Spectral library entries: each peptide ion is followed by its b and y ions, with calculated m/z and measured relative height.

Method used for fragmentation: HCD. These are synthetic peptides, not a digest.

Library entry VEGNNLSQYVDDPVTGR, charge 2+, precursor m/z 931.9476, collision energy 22
BEGIN PEAKS
175.1190 : 0.05 y_1
229.1183 : 0.06 b_2
232.1404 : 0.22 y_2
286.1397 : 0.02 b_3
333.1881 : 0.30 y_3
400.1827 : 0.08 b_4
432.2565 : 0.04 y_4
514.2256 : 0.11 b_5
529.3093 : 0.94 y_5
627.3097 : 0.36 b_6
644.3362 : 0.40 y_6
714.3417 : 0.08 b_7
732.3599 : 0.03 y_13++
759.3632 : 0.68 y_7
789.3813 : 0.06 y_14++
817.8921 : 0.48 y_15++
842.4003 : 0.20 b_8
858.4316 : 0.56 y_8
882.4134 : 0.15 y_16++
1005.4636 : 0.20 b_9
1021.4949 : 0.68 y_9
1104.5320 : 0.23 b_10
1149.5535 : 0.34 y_10
1219.5590 : 0.23 b_11
1236.5854 : 1.00 y_11
1334.5859 : 0.40 b_12
1349.6696 : 0.17 y_12
1463.7125 : 0.10 y_13
1530.7070 : 0.10 b_14
1631.7548 : 0.06 b_15
1634.7769 : 0.04 y_15
1688.7762 : 0.02 b_16
END PEAKS

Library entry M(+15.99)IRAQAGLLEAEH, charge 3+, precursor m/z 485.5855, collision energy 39
BEGIN PEAKS
156.0768 : 1.00 y_1
285.1194 : 0.16 y_2
299.6452 : 0.02 y_5++
308.6654 : 0.10 b_5++
344.1840 : 0.05 b_6++
356.1565 : 0.21 y_3
372.6947 : 0.02 b_7++
417.2278 : 0.04 b_3
485.1991 : 0.19 y_4
488.2650 : 0.05 b_4
598.2831 : 0.15 y_5
616.3235 : 0.16 b_5
687.3607 : 0.02 b_6
711.3672 : 0.01 y_6
744.3821 : 0.29 b_7
768.3887 : 0.02 y_7
857.4662 : 0.07 b_8
END PEAKS

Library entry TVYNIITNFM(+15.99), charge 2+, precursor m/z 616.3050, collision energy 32
BEGIN PEAKS
166.0532 : 1.00 y_1
201.1234 : 0.47 b_2
313.1216 : 0.99 y_2
364.1867 : 0.09 b_3
427.1646 : 0.20 y_3
478.2296 : 0.28 b_4
528.2123 : 0.32 y_4
591.3137 : 0.31 b_5
641.2963 : 0.11 y_5
704.3978 : 0.06 b_6
868.4233 : 0.03 y_7
1066.5568 : 0.04 b_9
END PEAKS

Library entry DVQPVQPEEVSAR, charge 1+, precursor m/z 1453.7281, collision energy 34
BEGIN PEAKS
175.1190 : 0.43 y_1
215.1026 : 0.05 b_2
246.1561 : 0.10 y_2
333.1881 : 0.10 y_3
343.1612 : 0.23 b_3
432.2565 : 0.46 y_4
440.2140 : 0.08 b_4
539.2824 : 0.12 b_5
561.2991 : 0.48 y_5
667.3409 : 0.11 b_6
787.3945 : 0.30 y_7
915.4531 : 0.08 y_8
1014.5214 : 0.03 y_9
1022.4789 : 0.04 b_9
1111.5742 : 0.22 y_10
1121.5474 : 0.04 b_10
1239.6328 : 0.05 y_11
1338.7012 : 1.00 y_12
END PEAKS

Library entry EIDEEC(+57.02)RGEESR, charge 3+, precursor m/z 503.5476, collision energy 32
BEGIN PEAKS
175.1190 : 0.03 y_1
243.1339 : 0.02 b_2
262.1510 : 0.15 y_2
367.1830 : 0.05 y_6++
391.1936 : 0.05 y_3
447.1983 : 0.28 y_7++
511.7196 : 0.36 y_8++
576.2409 : 0.33 y_9++
577.2576 : 0.09 y_5
616.2460 : 0.03 b_5
633.7544 : 1.00 y_10++
690.2964 : 0.04 y_11++
END PEAKS

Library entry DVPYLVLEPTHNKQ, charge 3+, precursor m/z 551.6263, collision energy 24
BEGIN PEAKS
147.0764 : 0.05 y_1
215.1026 : 0.17 b_2
362.6905 : 0.05 y_6++
483.7538 : 0.05 y_8++
533.2880 : 0.07 y_9++
589.8300 : 0.14 y_10++
671.3617 : 0.10 y_11++
719.8881 : 1.00 y_12++
724.3737 : 0.05 y_6
END PEAKS

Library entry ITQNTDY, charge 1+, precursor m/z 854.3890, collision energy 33
BEGIN PEAKS
182.0812 : 0.40 y_1
215.1390 : 0.71 b_2
297.1081 : 1.00 y_2
343.1976 : 0.48 b_3
398.1558 : 0.26 y_3
457.2405 : 0.93 b_4
512.1987 : 0.40 y_4
558.2882 : 0.52 b_5
640.2573 : 0.33 y_5
673.3151 : 0.24 b_6
741.3050 : 0.14 y_6
END PEAKS